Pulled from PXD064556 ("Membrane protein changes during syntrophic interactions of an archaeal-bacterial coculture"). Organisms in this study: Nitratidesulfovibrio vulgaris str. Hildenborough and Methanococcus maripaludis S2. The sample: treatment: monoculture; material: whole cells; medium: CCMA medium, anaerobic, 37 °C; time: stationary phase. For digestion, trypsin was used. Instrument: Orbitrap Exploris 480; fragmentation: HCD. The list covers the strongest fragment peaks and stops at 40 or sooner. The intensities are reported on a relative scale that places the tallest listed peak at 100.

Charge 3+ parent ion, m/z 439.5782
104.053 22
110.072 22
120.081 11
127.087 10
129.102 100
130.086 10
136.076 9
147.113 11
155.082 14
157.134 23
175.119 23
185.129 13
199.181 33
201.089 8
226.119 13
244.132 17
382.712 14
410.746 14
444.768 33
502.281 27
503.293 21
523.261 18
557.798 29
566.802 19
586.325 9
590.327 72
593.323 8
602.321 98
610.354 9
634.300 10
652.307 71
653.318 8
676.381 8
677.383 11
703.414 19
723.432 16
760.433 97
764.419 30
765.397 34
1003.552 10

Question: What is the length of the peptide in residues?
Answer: 12 residues in total.

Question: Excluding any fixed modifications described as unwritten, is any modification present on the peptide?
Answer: No modifications to list.

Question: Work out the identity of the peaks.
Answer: {"y1+ +R": 175.119, "y4+ +SQL": 503.293, "y5+ +S": 590.327, "y6+ +I": 703.414, "y7+ +G": 760.433, "y8++ +K": 444.768, "y9+ +D": 1003.552, "y9++": 502.281, "y10++ +E": 566.802, "y11++ +A": 602.321, "b2+ +IA": 185.129, "y10-H2O++": 557.798, "a2+": 157.134, "int AE": 201.089, "int DK": 244.132}

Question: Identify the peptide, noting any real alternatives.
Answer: IAEDKGISSQLR (confidence 99%)

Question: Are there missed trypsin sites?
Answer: The peptide has 1, after K5.

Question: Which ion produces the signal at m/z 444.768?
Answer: mz=444.768; ion=y8++; description=the last 8 residues (KGISSQLR), charge 2+

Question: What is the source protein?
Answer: DUF2124 domain-containing protein (MMP0677, Q6LZF2, Methanococcus maripaludis), residues 4 to 15.